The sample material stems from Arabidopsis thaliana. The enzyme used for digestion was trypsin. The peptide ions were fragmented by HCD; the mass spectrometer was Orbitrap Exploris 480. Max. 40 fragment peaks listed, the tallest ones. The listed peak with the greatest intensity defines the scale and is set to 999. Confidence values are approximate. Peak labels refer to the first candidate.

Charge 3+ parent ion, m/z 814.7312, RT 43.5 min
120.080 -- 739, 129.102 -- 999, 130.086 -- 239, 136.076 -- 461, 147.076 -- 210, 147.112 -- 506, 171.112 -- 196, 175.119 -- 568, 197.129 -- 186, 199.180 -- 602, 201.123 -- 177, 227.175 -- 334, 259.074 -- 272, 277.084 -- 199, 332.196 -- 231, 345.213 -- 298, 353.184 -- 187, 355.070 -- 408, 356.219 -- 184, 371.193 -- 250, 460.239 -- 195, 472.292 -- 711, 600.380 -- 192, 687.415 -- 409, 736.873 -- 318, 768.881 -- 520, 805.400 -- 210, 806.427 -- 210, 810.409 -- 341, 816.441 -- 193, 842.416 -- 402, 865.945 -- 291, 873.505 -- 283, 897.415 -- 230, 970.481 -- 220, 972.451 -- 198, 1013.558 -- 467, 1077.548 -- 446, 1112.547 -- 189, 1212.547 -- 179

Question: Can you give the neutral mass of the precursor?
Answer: Result 2441.172 Da; calc: (m/z − 1.00728) × 3.

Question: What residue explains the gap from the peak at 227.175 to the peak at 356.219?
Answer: The gap comes to 129.044. The residue that fits is glutamate (E), residue mass 129.043.

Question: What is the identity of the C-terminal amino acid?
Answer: It is arginine (R).

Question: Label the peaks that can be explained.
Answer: imm(F) 120.08 | y1+ 175.12 | a2+ 199.18 | internal-TV 201.12 | b2+ 227.18 | internal-EM(+15.99)-H2O 259.07 | internal-EM(+15.99) 277.08 | b3+ 356.22 | y4+ 472.29 | y5+ 600.38 | y6+ 687.42 | y14++ 768.88 | y15-CH4SO++ 810.41 | y15++ 842.42 | y7+ 873.51 | y17++ 970.48 | y9-CH4SO+ 1013.56 | y9+ 1077.55

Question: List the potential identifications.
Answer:
1) LLEM(+15.99)QQFGDTSVGM(+15.99)WSKPTVR - 0.99

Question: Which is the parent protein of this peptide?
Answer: Plastidial pyruvate kinase 2 (PKP2, Q9FLW9), residues 89 to 109; it is shared, with other genes numbering 1.

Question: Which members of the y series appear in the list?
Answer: y1, y4, y5, y6, y7, y9, y14, y15 and y17.

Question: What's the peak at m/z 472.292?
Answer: It is y4+ at m/z 472.292: the last 4 residues (PTVR), charge 1+.